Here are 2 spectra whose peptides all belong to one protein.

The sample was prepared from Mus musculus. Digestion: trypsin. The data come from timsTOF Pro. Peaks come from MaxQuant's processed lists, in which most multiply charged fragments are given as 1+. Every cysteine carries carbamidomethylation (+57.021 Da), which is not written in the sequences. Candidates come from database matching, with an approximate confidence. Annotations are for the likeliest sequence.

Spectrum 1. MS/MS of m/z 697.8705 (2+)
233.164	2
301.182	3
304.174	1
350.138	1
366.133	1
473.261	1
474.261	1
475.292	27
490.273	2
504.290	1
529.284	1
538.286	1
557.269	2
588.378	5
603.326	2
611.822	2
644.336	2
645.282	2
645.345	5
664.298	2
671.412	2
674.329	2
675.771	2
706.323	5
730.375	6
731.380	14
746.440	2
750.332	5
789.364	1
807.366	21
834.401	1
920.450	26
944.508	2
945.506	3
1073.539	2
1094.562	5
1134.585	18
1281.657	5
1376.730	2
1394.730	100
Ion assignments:
301.182: y3 +PGK
706.323: y7
807.366: y8 +T
920.450: y9 +I
1134.585: y10 +K(+86.04)
1281.657: y11 +F
475.292: b3 +LFK(+86.04)
588.378: b4 +I
746.440: b6 +TG
1094.562: b9 +CTS
789.364: y8-H2O
671.412: b5-H2O
233.164: a2
1394.730: precursor
Proposed sequence: LFK(+86.04)ITGCTSPGK
Assignment confidence: fairly high

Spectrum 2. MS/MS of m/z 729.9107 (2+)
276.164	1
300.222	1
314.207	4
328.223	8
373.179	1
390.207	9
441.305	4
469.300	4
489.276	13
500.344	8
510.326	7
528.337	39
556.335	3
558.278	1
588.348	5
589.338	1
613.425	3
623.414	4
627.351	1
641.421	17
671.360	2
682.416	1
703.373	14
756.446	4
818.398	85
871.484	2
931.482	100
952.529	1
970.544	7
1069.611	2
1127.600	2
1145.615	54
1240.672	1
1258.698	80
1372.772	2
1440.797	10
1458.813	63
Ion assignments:
276.164: y2 +TR
390.207: y3 +N
489.276: y4 +V
588.348: y5 +V
703.373: y6 +D
818.398: y7 +D
931.482: y8 +I
1145.615: y9 +K(+86.04)
1258.698: y10 +L
314.207: b3 +SIL
528.337: b4 +K(+86.04)
641.421: b5 +I
756.446: b6 +D
970.544: b8 +DV
1069.611: b9 +V
373.179: y3-NH3
1127.600: y9-H2O
510.326: b4-H2O
623.414: b5-H2O
952.529: b8-H2O
500.344: a4
613.425: a5
1458.813: precursor
328.223: LK(+86.04) internal
441.305: ILK(+86.04) internal
556.335: LK(+86.04)ID internal
558.278: K(+86.04)IDD internal
Proposed sequence: SILK(+86.04)IDDVVNTR
Assignment confidence: fairly high

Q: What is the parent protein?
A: T-complex protein 1 subunit delta (Cct4, P80315).

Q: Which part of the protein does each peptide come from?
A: LFKITGCTSPGK (373-384), SILKIDDVVNTR (528-539).

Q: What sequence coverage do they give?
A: 4%, that is 24 of 539 residues.